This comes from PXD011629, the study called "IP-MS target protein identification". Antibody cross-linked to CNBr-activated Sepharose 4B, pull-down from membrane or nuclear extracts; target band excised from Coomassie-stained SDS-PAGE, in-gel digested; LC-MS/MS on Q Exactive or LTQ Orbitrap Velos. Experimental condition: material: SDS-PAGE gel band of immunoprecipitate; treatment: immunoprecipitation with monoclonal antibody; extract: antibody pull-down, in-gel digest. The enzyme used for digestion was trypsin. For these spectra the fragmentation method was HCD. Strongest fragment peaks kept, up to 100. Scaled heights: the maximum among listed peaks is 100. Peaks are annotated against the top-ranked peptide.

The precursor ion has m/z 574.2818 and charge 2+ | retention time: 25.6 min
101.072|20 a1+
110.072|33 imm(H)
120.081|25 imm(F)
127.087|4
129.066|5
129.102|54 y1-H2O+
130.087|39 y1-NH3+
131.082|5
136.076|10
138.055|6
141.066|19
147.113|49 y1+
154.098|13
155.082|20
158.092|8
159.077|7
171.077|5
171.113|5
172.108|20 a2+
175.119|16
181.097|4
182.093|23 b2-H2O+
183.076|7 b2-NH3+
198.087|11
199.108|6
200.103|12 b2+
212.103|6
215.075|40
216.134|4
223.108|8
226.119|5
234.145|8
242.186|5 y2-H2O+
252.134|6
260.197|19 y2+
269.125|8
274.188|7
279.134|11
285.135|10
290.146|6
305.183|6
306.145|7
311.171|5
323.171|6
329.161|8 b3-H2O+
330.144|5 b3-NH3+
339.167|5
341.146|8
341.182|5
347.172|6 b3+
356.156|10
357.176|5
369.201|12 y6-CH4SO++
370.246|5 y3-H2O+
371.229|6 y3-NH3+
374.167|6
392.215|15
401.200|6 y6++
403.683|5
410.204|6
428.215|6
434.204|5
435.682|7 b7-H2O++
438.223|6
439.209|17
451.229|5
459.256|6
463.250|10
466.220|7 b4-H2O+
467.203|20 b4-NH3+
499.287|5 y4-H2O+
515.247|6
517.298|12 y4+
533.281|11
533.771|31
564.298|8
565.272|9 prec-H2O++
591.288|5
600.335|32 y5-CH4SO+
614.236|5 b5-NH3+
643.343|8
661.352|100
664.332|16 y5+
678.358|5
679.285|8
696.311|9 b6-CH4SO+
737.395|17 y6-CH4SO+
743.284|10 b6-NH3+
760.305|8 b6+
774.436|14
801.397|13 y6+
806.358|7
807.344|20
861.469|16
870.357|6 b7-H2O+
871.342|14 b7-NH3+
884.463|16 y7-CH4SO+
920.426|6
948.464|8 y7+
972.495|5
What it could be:
* QAFHM(ox)EQLK, firm, 99%
Mods: oxidation on M5
Monoisotopic mass: 1146.5492 Da
Backbone bonds with an ion: 7 of 8
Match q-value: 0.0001
Precursor neutral mass: 1146.549 Da
Apparently also in the isolation window: GTQSLPTASASK/2 at m/z 574.30, with b2+ 159.077, y2+ 234.145, y3+ 305.183, b4+ 374.167, y4+ 392.215, y5+ 463.250, y6+ 564.298, y7+ 661.352, y8+ 774.436, y9+ 861.469